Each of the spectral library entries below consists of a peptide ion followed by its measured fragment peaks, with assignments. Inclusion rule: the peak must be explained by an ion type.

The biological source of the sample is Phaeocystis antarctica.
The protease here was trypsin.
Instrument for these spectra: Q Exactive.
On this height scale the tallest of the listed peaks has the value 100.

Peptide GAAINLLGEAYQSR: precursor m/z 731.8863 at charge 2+
810.374(100) <y7>
923.457(57) <y8>
200.102(55) <b3>
175.119(48) <y1>
1150.575(45) <y10>
136.076(36) <immonium Y>
228.134(32) <int IN>
101.071(27) <a2>
185.128(26) <int AI>
129.065(26) <b2>
1036.532(25) <y9>
410.203(24) <b5-NH3>
200.140(21) <int IN-CO>
624.307(12) <y5>
523.286(11) <b6-NH3>
753.345(11) <y6>
157.133(11) <int AI-CO>
102.055(10) <immonium E>
143.118(7) <int LG-CO>
171.113(7) <int LG>
390.207(7) <y3>
553.271(7) <y4>
187.070(7) <int GE>
Confidence: firm

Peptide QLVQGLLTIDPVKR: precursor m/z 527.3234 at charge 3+
499.334(100) <y4>
175.119(38) <y1>
828.492(25) <y7>
614.361(24) <y5>
727.445(19) <y6>
214.155(18) <a2>
621.373(12) <b6-H2O>
508.286(11) <b5-H2O>
242.149(11) <b2>
414.749(10) <y7 2+>
941.573(10) <y8>
250.170(9) <y4 2+>
299.171(9) <y5-NH3 2+>
611.365(9) <y11-H2O 2+>
285.155(8) <int VQG>
556.346(7) <y10 2+>
224.139(7) <b2-H2O>
734.456(4) <b7-H2O>
158.092(4) <y1-NH3>
811.458(4) <y7-NH3>
303.214(4) <y2>
471.288(4) <y8 2+>
509.275(4) <b5-NH3>
Confidence: firm